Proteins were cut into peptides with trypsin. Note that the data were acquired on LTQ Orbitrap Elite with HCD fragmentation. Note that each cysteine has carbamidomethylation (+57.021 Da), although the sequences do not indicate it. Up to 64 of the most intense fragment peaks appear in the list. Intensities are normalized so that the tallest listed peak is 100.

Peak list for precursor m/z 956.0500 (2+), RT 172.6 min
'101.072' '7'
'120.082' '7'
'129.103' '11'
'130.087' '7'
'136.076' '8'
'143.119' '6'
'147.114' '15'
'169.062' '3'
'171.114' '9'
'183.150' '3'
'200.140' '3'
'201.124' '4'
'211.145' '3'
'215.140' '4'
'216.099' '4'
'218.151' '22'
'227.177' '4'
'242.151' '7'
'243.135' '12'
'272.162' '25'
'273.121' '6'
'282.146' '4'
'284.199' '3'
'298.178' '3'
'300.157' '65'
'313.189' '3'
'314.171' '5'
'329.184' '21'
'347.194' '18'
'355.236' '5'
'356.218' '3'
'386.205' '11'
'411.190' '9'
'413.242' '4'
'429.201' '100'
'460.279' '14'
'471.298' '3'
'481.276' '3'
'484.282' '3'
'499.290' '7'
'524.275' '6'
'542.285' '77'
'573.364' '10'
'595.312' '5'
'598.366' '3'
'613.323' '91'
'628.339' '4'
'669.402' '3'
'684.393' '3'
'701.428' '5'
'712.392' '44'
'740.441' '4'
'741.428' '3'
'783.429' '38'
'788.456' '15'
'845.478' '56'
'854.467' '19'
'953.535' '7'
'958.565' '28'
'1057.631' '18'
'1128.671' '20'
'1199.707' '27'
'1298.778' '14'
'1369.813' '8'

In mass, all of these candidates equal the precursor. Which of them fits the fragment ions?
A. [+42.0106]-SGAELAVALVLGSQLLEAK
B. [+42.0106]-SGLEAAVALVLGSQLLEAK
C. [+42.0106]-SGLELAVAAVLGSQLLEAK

Choose C, [+42.0106]-SGLELAVAAVLGSQLLEAK. Number of matched b and y ions: 12 for A, 14 for B and 22 for C.

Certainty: 99%
Ion assignments: 101.07 is immonium Q, 129.10 is y1-H2O, 130.09 is y1-NH3, 143.12 is GL-CO internal, 147.11 is y1, 169.06 is b2-H2O, 171.11 is GL internal, 200.14 is y2-H2O, 201.12 is y2-NH3, 215.14 is LE-CO internal, 216.10 is SQ internal, 218.15 is y2, 227.18 is LL internal, 242.15 is QL internal, 243.14 is LE internal, 272.16 is a3, 273.12 is GSQ internal, 282.15 is b3-H2O, 284.20 is LAV internal, 300.16 is b3, 313.19 is AVAA internal, 314.17 is ELA internal, 329.18 is y3-H2O, 347.19 is y3, 355.24 is QLL internal, 356.22 is LEL internal, 386.21 is LGSQ internal, 411.19 is b4-H2O, 413.24 is GLEL internal, 429.20 is b4, 460.28 is y4, 484.28 is QLLE internal, 524.28 is b5-H2O, 542.29 is b5, 573.36 is y5, 595.31 is b6-H2O, 613.32 is b6, 684.39 is y6-NH3, 701.43 is y6, 712.39 is b7, 783.43 is b8, 788.46 is y7, 845.48 is y8, 854.47 is b9, 953.54 is b10, 958.57 is y9, 1057.63 is y10, 1128.67 is y11, 1199.71 is y12, 1298.78 is y13, 1369.81 is y14